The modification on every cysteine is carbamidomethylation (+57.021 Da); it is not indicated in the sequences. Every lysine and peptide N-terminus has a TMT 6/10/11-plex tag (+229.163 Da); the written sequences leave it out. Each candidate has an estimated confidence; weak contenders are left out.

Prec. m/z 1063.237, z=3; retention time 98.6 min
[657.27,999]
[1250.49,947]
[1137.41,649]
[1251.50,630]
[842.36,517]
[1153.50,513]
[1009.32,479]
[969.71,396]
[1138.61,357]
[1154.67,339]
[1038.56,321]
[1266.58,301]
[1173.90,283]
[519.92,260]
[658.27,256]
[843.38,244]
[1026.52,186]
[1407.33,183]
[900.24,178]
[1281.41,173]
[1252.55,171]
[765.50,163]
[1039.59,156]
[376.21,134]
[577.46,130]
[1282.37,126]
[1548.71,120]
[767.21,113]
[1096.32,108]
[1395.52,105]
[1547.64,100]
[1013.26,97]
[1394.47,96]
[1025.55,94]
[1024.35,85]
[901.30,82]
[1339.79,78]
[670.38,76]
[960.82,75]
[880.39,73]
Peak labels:
- y1, 376.21
- y8^2+, 519.92
- y9^2+, 577.46
- y4, 657.27
- y4 M+1, 658.27
- y11^2+, 670.38
- y6, 842.36
- y6 M+1, 843.38
- y17^2+, 969.71
- b7, 1024.35
- y18^2+, 1026.52
- y8, 1038.56
- y8 M+1, 1039.59
- b8, 1137.41
- y9, 1153.50
- y9 M+1, 1154.67
- b20^2+, 1173.90
- b9, 1250.49
- b9 M+1, 1251.50
- y10, 1252.55
- b22^2+, 1266.58
- y11, 1339.79
- b12, 1547.64
- b12 M+1, 1548.71
Candidates, best first: {"TEFTQGMILPTVN(+0.98)GESVDPVGQPALK": 0.75}
Measured neutral mass: 3186.689 Da

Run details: Biological source: Mus musculus. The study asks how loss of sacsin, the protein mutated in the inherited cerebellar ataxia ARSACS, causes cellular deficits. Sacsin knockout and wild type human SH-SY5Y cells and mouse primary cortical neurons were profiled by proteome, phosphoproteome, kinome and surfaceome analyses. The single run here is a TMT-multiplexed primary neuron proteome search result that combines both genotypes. The protein sample was treated with trypsin for digestion. Fragmented using CID. Fragment m/z values are accurate only to about 0.5.